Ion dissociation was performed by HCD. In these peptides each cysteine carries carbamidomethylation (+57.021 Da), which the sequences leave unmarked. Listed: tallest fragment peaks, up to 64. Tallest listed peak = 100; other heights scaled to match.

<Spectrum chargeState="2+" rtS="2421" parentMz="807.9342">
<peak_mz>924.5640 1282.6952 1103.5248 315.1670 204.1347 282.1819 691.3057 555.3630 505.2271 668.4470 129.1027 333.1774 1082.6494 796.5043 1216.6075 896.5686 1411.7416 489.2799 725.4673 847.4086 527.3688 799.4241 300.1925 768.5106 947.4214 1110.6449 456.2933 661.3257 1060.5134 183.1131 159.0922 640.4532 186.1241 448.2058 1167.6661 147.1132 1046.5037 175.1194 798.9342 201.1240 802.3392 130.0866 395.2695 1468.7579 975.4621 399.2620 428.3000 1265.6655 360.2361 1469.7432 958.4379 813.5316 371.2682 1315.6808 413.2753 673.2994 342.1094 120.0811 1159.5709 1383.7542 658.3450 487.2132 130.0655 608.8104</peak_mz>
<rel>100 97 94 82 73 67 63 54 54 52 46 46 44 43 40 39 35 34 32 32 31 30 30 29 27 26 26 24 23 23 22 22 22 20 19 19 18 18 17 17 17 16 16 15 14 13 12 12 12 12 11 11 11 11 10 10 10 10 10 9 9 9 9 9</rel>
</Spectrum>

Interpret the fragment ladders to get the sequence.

Precursor m/z = 807.9342, charge = 2+, neutral mass = 1613.854 Da.

From the C-terminus, the y series, with water plus one proton (19.018) as its origin:
y1 147.1132: +128.0954 = K
y2 204.1347: +57.0215 = G
y3 333.1774: +129.0427 = E
y4 448.2058: +115.0284 = D
y5 505.2271: +57.0213 = G
y6 691.3057: +186.0786 = W
y(n) 947.4214: +256.1157 = perhaps Q + Q
y(n) 1060.5134: +113.0920 = L/I
y(n) 1159.5709: +99.0575 = V
From the final y ion to the full peptide (MH+): 455.29 = a gap, not read here

b ions in order from the N-terminus, measured from a proton (1.007):
b(n) 456.2933: +455.2860 = a gap, not read here
b(n) 555.3630: +99.0697 = V
b(n) 668.4470: +113.0840 = L/I
b(n) 725.4673: +57.0203 = G
b(n) 796.5043: +71.0370 = A
b(n) 924.5640: +128.0597 = Q
b(n) 1110.6449: +186.0809 = W
b(n) 1167.6661: +57.0212 = G
b(n) 1282.6952: +115.0291 = D
b(n) 1411.7416: +129.0464 = E
b(n) 1468.7579: +57.0163 = G
From the final b ion to the whole peptide (MH+ minus water): 128.09 = K

Partial sequence: <gap 455.2860>VLGAQWGDEGK. Each L may be isoleucine.

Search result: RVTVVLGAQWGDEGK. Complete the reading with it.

455.2860 = RVTV (calculated 455.286)
The whole peptide comes to 1613.853 Da, against 1613.854 measured.

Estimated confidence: confident
Identified fragments: y1 at 147.1132, y2 at 204.1347, y3 at 333.1774, y4 at 448.2058, y5 at 505.2271, y6 at 691.3057, y9 at 947.4214, y10 at 1060.5134, y11 at 1159.5709, b4 at 456.2933, b5 at 555.3630, b6 at 668.4470, b7 at 725.4673, b8 at 796.5043, b9 at 924.5640, b10 at 1110.6449, b11 at 1167.6661, b12 at 1282.6952, b13 at 1411.7416, b14 at 1468.7579, y1-H2O at 129.1027, y1-NH3 at 130.0866, y2-H2O at 186.1241, y3-H2O at 315.1670, y5-H2O at 487.2132, y6-H2O at 673.2994, y7-NH3 at 802.3392, b12-NH3 at 1265.6655, a4 at 428.3000, a5 at 527.3688, a6 at 640.4532, a8 at 768.5106, a9 at 896.5686, a10 at 1082.6494, p-H2O++ at 798.9342, p-NH3++ at 799.4241, VT-H2O internal at 183.1131, VT internal at 201.1240, VTV-H2O internal at 282.1819, VTV internal at 300.1925, VTVV internal at 399.2620, TVVL internal at 413.2753, Imm-W at 159.0922